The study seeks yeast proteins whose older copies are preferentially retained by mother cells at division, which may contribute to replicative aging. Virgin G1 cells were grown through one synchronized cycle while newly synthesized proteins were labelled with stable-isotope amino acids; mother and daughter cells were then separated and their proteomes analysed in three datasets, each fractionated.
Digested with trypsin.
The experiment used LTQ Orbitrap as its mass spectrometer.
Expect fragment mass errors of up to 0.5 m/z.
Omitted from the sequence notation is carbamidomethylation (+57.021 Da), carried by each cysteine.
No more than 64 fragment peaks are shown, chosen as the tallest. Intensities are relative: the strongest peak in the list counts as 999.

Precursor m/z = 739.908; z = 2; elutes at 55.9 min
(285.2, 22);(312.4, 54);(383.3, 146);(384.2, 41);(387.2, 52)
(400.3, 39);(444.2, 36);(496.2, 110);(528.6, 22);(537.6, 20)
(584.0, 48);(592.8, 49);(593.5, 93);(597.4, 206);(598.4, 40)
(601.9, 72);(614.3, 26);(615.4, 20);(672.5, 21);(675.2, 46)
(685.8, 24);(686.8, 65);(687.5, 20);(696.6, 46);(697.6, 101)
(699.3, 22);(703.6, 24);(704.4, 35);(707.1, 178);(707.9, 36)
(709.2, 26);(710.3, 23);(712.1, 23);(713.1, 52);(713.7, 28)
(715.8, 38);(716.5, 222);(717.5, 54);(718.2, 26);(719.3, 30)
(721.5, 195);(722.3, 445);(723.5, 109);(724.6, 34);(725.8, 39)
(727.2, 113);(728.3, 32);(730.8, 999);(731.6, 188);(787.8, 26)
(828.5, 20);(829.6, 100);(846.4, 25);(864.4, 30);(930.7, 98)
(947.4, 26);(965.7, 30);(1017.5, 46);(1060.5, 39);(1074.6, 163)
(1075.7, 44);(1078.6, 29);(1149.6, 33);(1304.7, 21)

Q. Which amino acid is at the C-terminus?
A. R = arginine.

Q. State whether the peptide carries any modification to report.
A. Yes. The peptide carries the following: a heavy SILAC label on R13.

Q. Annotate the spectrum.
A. {"387.2": "b3-H2O", "444.2": "b4-H2O", "601.9": "y11^2", "716.5": "y6", "717.5": "y6+i", "730.8": "parent-H2O^2", "829.6": "y7", "930.7": "y8", "1017.5": "y9", "1074.6": "y10", "1075.7": "y10+i"}

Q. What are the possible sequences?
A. EFQGSTILTIAHR[+6.0201] (85%) / EFQGSTITLIAHR[+6.0201] (15%)

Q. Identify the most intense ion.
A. The identity of the m/z 730.8 peak is parent-H2O^2: the whole peptide after loss of water.

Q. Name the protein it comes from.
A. ATP-dependent bile acid permease (YBT1, P32386), residues 1584 to 1596.

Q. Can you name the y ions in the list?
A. y6, y7, y8, y9, y10 and y11.